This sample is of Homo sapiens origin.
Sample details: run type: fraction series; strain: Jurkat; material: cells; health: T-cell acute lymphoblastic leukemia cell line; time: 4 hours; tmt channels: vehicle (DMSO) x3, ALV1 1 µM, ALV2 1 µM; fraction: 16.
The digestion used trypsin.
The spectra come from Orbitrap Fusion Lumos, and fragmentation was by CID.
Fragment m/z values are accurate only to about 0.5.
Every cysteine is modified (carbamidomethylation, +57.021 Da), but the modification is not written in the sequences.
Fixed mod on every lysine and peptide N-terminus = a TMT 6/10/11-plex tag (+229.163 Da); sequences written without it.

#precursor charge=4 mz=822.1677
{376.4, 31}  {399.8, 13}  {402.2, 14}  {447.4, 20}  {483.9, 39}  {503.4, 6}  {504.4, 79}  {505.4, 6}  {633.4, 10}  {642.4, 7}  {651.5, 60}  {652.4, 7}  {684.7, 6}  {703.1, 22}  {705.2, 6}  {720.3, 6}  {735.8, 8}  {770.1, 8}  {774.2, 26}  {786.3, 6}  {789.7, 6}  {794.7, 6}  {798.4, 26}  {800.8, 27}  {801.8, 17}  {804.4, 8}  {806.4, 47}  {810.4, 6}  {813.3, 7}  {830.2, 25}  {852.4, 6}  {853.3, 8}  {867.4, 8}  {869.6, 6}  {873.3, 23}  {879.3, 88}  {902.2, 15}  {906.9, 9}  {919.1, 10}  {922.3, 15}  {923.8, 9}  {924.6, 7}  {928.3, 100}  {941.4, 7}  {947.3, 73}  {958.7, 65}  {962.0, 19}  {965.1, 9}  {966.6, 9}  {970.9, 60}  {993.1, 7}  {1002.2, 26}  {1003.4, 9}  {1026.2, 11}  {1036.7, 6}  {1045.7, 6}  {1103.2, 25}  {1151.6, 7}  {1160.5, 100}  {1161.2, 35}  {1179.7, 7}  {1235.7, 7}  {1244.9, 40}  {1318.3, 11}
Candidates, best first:
1) NHPVATLMATGHPM[Oxidation]VISSDDPAM[Oxidation]FGAK (50%)
2) NHPVATLM[Oxidation]ATGHPMVISSDDPAM[Oxidation]FGAK (50%)
The fragments leave the site open.
Source protein: Adenosine deaminase 2 (ADA2, Q9NZK5); Taxon: Homo sapiens; Precursor neutral mass: 3284.642 Da
Peak identities, taking the likeliest candidate: 376.4 (y1), 447.4 (y2), 504.4 (y3), 651.5 (y4), 798.4 (y5), 399.8 (y5²⁺), 869.6 (y6), 966.6 (y7), 483.9 (y7²⁺), 642.4 (y10²⁺), 902.2 (b15²⁺), 958.7 (b16²⁺), 1045.7 (b18²⁺), 1103.2 (b19²⁺), 1160.5 (b20²⁺), 774.2 (b20³⁺), 1244.9 (b22²⁺), 830.2 (b22³⁺), 1318.3 (b23²⁺), 879.3 (b23³⁺), 928.3 (b24³⁺), 947.3 (b25³⁺), 970.9 (b26³⁺), 1179.7 (y9-NH3), 993.1 (b17-H2O²⁺), 1036.7 (b18-H2O²⁺), 1151.6 (b20-H2O²⁺), 1235.7 (b22-H2O²⁺), 1002.2 (b17²⁺ or y17-H2O²⁺), 505.4 (y3 iso1), 652.4 (y4 iso1)